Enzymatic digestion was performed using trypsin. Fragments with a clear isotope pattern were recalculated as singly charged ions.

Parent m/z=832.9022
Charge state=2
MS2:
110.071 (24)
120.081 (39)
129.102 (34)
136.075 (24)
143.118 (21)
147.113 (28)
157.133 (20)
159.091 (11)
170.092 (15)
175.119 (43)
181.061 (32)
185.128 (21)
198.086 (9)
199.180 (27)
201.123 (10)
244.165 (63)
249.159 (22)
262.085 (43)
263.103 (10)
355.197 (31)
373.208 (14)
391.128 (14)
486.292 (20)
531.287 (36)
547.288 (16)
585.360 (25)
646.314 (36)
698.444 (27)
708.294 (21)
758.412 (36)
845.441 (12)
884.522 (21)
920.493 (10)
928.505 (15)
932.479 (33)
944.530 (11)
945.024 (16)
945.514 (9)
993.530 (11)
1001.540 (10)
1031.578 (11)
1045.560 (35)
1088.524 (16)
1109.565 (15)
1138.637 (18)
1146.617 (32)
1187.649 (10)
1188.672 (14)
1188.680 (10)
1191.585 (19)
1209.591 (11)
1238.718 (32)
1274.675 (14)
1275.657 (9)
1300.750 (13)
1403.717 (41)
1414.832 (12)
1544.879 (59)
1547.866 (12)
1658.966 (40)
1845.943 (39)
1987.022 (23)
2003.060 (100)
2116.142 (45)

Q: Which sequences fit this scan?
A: NM(+15.99)EQDFWLVIEPK
Assignment confidence: 99%

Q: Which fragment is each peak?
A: 147.113 = y1, 244.165 = y2, 373.208 = y3, 486.292 = y4, 585.360 = y5, 698.444 = y6, 884.522 = y7, 1146.617 = y9, 1274.675 = y10, 1403.717 = y11, 262.085 = b2, 391.128 = b3, 129.102 = y1-H2O, 355.197 = y3-H2O, 198.086 = b2-CH4SO, 120.081 = F immonium, 159.091 = W immonium

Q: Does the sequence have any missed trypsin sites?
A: The peptide contains none.

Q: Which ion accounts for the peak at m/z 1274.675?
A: The annotation at m/z 1274.675 is y10, which stands for the last 10 residues (QDFWLVIEPK), charge 1+.